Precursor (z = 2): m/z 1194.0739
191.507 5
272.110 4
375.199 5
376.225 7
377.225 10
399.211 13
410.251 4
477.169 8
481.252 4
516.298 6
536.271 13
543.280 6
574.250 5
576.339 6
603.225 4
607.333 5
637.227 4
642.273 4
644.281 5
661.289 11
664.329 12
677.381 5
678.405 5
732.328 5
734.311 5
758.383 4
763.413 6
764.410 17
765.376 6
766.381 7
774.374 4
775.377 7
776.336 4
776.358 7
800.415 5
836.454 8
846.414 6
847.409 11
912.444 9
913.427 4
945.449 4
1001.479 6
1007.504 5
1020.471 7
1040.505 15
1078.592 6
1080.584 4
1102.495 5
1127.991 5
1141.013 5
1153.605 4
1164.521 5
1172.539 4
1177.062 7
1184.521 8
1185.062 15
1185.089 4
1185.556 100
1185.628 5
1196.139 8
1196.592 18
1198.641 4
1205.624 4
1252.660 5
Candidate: QWALC(+57.02)VFDDVIQFTGAHSHR (firm)
Molecular formula: C107H155N31O30S
Calculated mass: 2386.1277 Da
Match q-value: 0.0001
Observed mass: 2386.133 Da
Order not fixed by the main ion series: Q1-A3, L4-D8, V10-I11, G15-A16, S18-R20
Explained peaks: 399.211 = y3; 481.252 = b4-H2O; 536.271 = y4; 642.273 = b5-NH3; 664.329 = y6; 765.376 = y7; 912.444 = y8; 1001.479 = y17^2; 1020.471 = b8; 1040.505 = y9; 1185.062 = parent-H2O^2; 1185.556 = parent-NH3^2; 1252.660 = y11

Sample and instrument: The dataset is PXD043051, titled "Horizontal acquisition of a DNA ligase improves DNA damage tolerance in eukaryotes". The material is from Adineta vaga. Enzyme: trypsin. Data acquired on timsTOF Pro.